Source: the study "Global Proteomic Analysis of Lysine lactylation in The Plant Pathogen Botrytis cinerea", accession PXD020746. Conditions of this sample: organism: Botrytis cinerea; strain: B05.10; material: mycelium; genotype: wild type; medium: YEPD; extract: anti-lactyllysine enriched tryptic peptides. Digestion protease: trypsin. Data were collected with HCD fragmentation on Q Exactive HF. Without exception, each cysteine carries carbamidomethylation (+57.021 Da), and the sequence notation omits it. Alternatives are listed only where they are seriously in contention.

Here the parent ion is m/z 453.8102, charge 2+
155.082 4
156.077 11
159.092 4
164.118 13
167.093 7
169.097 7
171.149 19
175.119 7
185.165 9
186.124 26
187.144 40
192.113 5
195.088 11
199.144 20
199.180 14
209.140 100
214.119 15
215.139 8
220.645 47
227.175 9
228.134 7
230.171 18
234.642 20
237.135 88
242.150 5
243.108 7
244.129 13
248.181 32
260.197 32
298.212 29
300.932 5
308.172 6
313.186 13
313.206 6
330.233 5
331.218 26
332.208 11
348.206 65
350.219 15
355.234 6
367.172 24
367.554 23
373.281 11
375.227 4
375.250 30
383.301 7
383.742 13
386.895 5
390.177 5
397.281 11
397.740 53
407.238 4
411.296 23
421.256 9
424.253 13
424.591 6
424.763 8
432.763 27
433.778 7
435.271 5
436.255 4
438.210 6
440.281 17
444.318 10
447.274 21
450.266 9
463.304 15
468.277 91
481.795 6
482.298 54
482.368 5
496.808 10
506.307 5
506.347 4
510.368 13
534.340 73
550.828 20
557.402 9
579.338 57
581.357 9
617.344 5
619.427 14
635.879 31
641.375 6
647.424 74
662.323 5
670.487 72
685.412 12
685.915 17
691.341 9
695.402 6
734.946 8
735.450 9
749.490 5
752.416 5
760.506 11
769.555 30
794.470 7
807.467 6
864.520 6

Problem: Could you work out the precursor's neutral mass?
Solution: 905.606 Da [(m/z − 1.00728) × 2].

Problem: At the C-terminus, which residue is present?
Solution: The residue is lysine (K).

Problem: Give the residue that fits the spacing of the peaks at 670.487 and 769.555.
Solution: Peak-to-peak difference 99.068; matches valine (V), residue mass 99.068.

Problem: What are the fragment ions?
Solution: y2 +IK (260.197), y3 +L (373.281), y4 +A (444.318), y5 +I (557.402), y6 +L (670.487), y7 +V (769.555), b2 +HV (237.135), b3 +L (350.219), b4 +I (463.304), b5 +A (534.340), b6 +L (647.424), b7 +I (760.506), b3-H2O (332.208), a2 (209.140), a5 (506.347), a6 (619.427), int LIA (298.212), int VLIA (397.281), int LIAL (411.296)

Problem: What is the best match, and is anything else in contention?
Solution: HVLIALIK (0.99)

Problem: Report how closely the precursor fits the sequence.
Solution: The error is -0.4 ppm, given a calculated m/z of 453.8104.

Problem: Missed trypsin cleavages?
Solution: No missed cleavages.